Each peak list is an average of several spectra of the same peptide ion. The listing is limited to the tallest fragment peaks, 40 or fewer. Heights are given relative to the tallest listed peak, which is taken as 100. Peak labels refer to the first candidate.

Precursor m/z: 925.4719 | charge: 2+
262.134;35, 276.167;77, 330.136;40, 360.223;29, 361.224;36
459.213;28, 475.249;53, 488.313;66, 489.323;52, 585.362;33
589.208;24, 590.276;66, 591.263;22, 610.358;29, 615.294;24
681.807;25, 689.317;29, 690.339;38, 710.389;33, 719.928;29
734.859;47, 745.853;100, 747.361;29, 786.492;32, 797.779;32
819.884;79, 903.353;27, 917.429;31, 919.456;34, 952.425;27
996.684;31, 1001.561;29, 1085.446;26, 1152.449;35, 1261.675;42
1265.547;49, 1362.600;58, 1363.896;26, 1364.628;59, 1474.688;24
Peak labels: 475.25 -> y4, 590.28 -> y5 +D, 689.32 -> y6 +V, 1152.45 -> y10, 1265.55 -> y11 +I, 1362.60 -> y12 +P, 681.81 -> y12++, 745.85 -> y13++ +K, 360.22 -> b3 +VLF, 488.31 -> b4 +K, 585.36 -> b5 +P, 1001.56 -> b9
Rank 1: VLFKPISSEC[+57.0215]VDVDNK (90%)
PTMs: carbamidomethylation on C10
Monoisotopic mass: 1848.9292 Da
Intensity explained: 36%

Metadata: Derived from Zea mays. How were the ions fragmented? By CID.